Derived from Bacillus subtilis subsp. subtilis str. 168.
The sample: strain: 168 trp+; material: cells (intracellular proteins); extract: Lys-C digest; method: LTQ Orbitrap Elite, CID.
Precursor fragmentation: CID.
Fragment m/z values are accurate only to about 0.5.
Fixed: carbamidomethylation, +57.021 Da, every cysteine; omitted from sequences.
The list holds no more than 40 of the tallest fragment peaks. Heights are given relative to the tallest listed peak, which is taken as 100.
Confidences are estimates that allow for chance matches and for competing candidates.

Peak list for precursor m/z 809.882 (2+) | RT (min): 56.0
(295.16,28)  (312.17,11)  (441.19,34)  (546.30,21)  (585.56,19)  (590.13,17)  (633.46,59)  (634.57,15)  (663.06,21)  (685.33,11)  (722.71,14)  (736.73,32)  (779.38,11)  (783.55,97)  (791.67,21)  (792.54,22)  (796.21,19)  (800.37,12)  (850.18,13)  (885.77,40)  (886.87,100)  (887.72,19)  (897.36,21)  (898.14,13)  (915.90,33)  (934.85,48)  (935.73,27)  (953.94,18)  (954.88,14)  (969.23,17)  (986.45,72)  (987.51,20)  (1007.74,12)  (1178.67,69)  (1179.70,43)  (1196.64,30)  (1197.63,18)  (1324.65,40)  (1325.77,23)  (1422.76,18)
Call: [Delta:H(2)C(2)]-VADEPFEGDPLKFE (prob. 0.80); anything else (prob. 0.20)
Identified fragments: 295.16 (y2); 312.17 (b3); 441.19 (b4); 590.13 (y10++); 633.46 (y5); 634.57 (y5 M+1); 663.06 (b12++); 685.33 (b6); 736.73 (b13++); 986.45 (b9); 987.51 (b9 M+1); 1178.67 (y10); 1179.70 (y10 M+1); 1196.64 (b11); 1197.63 (b11 M+1); 1324.65 (b12); 1325.77 (b12 M+1); 1422.76 (y12)